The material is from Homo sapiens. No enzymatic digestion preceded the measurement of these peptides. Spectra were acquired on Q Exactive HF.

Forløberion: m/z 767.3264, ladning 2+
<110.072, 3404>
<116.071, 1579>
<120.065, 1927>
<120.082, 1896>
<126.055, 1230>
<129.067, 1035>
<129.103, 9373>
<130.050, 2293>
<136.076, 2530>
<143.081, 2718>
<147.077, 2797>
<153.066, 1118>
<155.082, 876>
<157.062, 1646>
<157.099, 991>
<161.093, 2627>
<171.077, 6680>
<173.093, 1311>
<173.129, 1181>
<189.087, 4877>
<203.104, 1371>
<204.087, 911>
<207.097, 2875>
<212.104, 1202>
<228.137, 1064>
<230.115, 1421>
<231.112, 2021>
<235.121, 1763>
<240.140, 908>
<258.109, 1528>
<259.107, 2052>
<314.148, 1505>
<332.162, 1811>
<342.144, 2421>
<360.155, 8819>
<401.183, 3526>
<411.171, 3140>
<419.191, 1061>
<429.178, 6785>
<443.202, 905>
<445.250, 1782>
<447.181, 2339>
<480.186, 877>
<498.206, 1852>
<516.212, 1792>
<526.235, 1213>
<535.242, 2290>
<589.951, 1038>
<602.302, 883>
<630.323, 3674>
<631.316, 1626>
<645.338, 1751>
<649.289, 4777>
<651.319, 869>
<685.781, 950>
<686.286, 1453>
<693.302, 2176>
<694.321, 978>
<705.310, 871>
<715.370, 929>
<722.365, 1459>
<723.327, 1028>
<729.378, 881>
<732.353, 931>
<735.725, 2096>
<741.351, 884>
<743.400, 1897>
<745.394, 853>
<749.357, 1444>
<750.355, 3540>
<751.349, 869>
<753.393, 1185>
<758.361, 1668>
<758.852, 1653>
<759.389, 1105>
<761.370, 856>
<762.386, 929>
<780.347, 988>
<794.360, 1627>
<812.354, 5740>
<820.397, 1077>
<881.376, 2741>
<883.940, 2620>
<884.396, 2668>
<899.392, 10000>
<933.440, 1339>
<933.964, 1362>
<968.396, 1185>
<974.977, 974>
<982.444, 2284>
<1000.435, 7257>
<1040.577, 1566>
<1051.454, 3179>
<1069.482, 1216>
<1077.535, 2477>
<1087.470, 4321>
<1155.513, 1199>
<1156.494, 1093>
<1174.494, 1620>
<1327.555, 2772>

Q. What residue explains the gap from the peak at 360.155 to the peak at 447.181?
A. gap=87.026; residue=serine (S); residue mass=87.032

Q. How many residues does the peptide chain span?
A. It has 14 residues.

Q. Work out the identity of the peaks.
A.
| m/z | ion |
|---|---|
| 120.065 | y1 |
| 207.097 | y2 |
| 535.242 | y5 |
| 649.289 | y6 |
| 812.354 | y7 |
| 899.392 | y8 |
| 1000.435 | y9 |
| 1087.470 | y10 |
| 1174.494 | y11 |
| 259.107 | b2 |
| 360.155 | b3 |
| 447.181 | b4 |
| 1155.513 | b10 |
| 1327.555 | b12 |
| 189.087 | y2-H2O |
| 881.376 | y8-H2O |
| 1156.494 | y11-H2O |
| 342.144 | b3-H2O |
| 429.178 | b4-H2O |
| 516.212 | b5-H2O |
| 231.112 | a2 |
| 332.162 | a3 |
| 419.191 | a4 |
| 443.202 | internal NRGD |
| 120.082 | Imm-F |
| 136.076 | Imm-Y |

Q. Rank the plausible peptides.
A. (-17.03)-QFTSSTSYNRGDST - 0.99

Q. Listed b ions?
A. b2, b3, b4, b10 and b12.

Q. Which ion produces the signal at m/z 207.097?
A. The peak at m/z 207.097 comes from y2, that is, the last 2 residues (ST), charge 1+.